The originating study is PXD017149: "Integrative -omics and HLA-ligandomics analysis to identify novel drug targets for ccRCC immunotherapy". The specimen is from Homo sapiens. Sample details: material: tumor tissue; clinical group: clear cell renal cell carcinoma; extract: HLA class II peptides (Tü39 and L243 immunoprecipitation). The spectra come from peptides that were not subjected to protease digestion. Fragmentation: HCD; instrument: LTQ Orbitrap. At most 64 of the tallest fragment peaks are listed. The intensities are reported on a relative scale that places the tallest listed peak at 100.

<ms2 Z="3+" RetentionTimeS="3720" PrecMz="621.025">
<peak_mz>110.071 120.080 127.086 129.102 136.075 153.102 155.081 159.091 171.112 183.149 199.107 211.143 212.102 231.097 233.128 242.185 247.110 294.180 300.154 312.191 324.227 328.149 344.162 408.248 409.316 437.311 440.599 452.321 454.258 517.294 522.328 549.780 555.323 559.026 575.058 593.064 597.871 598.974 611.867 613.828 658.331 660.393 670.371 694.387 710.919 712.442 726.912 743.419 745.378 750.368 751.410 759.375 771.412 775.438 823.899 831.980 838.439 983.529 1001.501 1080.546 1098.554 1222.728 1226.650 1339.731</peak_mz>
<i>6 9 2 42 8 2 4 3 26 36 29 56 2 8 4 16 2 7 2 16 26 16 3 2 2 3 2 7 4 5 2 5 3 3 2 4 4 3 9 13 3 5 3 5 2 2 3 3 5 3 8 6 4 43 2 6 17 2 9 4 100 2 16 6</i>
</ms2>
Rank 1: TPLPLIKPYSGPRLPPD (prob. 99%)
PTMs: none | Formula: C88H141N21O23 | Matched intensity: 78% | From protein: Transcription initiation factor TFIID subunit 9 (TAF9, Q16594) | Organism: Homo sapiens | Observed mass: 1860.053 Da
Assignments: y2 = 231.097; y3 = 328.149; y6 = 694.387; y7 = 751.410; y8 = 838.439; y9 = 1001.501; y10 = 1098.554; y10 2+ = 549.780; y11 = 1226.650; y11 2+ = 613.828; y12 = 1339.731; y12 2+ = 670.371; y13 2+ = 726.912; y14 2+ = 775.438; y14 3+ = 517.294; y15 2+ = 831.980; b2 = 199.107; b3 = 312.191; b5 = 522.328; b13 2+ = 710.919; y10-H2O = 1080.546; b3-H2O = 294.180; a2 = 171.112; int. GP-CO = 127.086; int. GP = 155.081; int. PL-CO = 183.149; int. PL = 211.143; int. IK = 242.185; int. LPL = 324.227; int. LPLI = 437.311; int. PLIK = 452.321; int. PYSGPR = 658.331; int. PLIKPY = 712.442; immonium Y = 136.075